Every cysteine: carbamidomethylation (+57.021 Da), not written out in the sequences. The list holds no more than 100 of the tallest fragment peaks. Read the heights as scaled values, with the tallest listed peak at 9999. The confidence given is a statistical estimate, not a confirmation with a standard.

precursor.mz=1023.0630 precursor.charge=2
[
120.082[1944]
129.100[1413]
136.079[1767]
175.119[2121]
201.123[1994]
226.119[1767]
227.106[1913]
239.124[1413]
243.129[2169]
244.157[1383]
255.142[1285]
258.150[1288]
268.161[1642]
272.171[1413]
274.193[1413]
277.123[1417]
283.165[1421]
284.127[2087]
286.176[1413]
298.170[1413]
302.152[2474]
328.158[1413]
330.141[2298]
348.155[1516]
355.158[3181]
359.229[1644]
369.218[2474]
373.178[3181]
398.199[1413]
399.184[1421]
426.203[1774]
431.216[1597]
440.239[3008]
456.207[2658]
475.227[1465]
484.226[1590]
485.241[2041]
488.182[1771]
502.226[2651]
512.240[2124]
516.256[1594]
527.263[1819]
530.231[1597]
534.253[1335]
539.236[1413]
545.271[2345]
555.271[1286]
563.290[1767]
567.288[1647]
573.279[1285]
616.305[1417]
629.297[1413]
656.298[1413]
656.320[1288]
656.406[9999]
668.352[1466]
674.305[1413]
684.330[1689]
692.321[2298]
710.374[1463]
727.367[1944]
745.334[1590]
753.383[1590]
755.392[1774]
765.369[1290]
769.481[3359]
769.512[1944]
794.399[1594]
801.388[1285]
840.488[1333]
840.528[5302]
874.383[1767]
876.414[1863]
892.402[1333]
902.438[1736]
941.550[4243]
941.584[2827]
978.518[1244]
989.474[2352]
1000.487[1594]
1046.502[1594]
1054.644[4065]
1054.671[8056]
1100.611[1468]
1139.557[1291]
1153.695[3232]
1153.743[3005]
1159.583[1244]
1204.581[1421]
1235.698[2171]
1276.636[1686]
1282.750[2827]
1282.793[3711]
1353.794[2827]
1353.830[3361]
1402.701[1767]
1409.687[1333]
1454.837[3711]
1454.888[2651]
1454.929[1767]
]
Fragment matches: imm. F (120.08) | y1 (175.12) | internal LTA (286.18) | b3-H2O (330.14) | b3 (348.16) | b5-H2O (502.23) | y6 (656.41) | b7-H2O (674.31) | b7 (692.32) | y7 (769.48) | y17-H2O^2 (840.49) | y8 (840.53) | b9-H2O (874.38) | b9 (892.40) | y9 (941.58) | y10 (1054.67) | y11 (1153.74) | b13 (1276.64) | y12 (1282.79) | y13 (1353.79) | y14 (1454.84)
Possible peptides:
* EAFATATAEVLTALPSLAIR [secure, 99%]
PTMs: none; Elemental formula: C92H153N23O29; Calculated monoisotopic mass: 2044.1205 Da; Intensity explained: 31%; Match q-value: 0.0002; Protein's organism: Mus musculus; Precursor neutral mass: 2044.111 Da

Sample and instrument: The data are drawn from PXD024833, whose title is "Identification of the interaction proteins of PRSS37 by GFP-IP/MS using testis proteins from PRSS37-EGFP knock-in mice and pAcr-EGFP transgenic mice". Sample: Mus musculus. Conditions of this sample: material: testis; genotype: PRSS37-EGFP knock-in heterozygous; extract: anti-GFP immunoprecipitation. The protein sample was treated with trypsin for digestion. The mass spectrometer used for acquisition was TripleTOF 5600.